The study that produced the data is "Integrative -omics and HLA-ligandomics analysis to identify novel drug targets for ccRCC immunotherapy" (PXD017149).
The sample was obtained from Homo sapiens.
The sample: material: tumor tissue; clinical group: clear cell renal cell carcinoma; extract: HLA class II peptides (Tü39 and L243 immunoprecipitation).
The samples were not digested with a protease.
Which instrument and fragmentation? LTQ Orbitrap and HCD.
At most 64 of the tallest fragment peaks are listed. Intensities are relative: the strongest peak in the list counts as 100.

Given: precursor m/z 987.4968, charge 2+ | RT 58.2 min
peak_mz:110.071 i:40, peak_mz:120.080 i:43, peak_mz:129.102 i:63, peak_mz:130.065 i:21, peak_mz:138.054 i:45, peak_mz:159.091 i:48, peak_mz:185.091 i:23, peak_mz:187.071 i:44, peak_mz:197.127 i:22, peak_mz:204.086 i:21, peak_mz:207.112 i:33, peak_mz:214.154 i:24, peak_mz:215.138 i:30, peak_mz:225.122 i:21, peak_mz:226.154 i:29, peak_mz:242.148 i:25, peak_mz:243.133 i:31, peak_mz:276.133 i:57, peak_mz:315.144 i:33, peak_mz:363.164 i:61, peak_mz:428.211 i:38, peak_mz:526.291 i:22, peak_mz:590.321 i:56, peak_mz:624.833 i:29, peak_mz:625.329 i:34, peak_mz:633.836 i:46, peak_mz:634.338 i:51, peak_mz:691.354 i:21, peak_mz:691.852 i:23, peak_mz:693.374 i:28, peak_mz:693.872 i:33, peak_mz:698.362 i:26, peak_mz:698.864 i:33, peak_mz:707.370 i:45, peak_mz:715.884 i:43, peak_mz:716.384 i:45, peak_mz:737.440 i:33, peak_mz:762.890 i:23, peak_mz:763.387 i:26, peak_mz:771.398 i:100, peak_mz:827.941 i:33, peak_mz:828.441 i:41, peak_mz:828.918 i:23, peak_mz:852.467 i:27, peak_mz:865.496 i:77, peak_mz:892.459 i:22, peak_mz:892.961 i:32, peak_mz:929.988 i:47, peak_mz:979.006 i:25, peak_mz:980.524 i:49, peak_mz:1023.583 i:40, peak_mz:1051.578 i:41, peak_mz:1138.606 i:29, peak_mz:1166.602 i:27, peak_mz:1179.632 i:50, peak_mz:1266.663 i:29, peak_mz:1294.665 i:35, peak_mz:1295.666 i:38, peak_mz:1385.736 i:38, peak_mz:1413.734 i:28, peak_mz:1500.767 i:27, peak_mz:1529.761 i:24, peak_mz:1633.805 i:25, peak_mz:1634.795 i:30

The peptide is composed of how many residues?
Residues: 17.

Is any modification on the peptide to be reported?
No, nothing to report.

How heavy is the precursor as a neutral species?
From (m/z − 1.00728) × 2 we get 1972.979 Da.

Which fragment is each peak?
| m/z | ion |
|---|---|
| 1633.81 | y14 |
| 929.99 | y16(2+) +PK |
| 852.47 | b8 |
| 980.52 | b9 +Q |
| 1166.60 | b10 +W |
| 1294.67 | b11 +Q |
| 691.35 | b12(2+) +S |
| 828.92 | b14(2+) +FQ |
| 187.07 | y2-18 |
| 428.21 | y4-18 |
| 185.09 | a2 |
| 1138.61 | a10 |
| 1266.66 | a11 |
| 120.08 | Imm-F |
| 159.09 | Imm-W |
| 691.85 | b12(2+) 13C |
| 1295.67 | b11 13C |
| 1634.80 | y14 13C |

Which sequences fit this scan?
DPKGNRIAQWQSFQLEG - 99%

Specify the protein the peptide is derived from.
Alpha-2-macroglobulin (A2M, P01023), residues 169 to 185.

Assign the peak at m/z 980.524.
For m/z 980.524, the assignment is b9: the first 9 residues (DPKGNRIAQ), charge 1+.